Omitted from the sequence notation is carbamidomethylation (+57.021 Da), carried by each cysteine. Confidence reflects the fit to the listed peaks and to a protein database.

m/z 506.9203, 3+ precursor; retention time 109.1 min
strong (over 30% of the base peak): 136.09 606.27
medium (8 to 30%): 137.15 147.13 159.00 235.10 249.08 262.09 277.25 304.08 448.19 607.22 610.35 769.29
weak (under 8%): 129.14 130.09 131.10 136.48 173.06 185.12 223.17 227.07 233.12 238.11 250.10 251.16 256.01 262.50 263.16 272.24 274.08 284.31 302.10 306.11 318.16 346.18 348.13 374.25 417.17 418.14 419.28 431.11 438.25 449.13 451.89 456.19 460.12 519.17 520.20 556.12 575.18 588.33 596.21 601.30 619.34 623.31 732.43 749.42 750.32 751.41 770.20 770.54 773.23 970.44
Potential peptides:
1) LYATTSLYSAWDK - 0.99
Modified residues: none
Monoisotopic mass: 1517.7402 Da
Mass error: -0.7 ppm
Explained intensity: 58%
Protein match: Methanethiol oxidase (Selenbp1, P17563)
Position in protein: 399-411
Measured neutral mass: 1517.739 Da
Order taken from the database: L1-Y2, T4-L7
Peaks accounted for: 130.09 y1-NH3 | 136.09 imm. Y | 147.13 y1 | 159.00 imm. W | 249.08 a2 | 262.09 y2 | 277.25 b2 | 304.08 y5++ | 348.13 b3 | 448.19 y3 | 519.17 y4 | 606.27 y5 | 607.22 y5 M+1 | 750.32 b7 | 769.29 y6 | 770.20 y6 M+1

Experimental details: Species: Mus musculus. Proteolytic enzyme: trypsin. The fragment scans are low resolution (about ±0.5 m/z).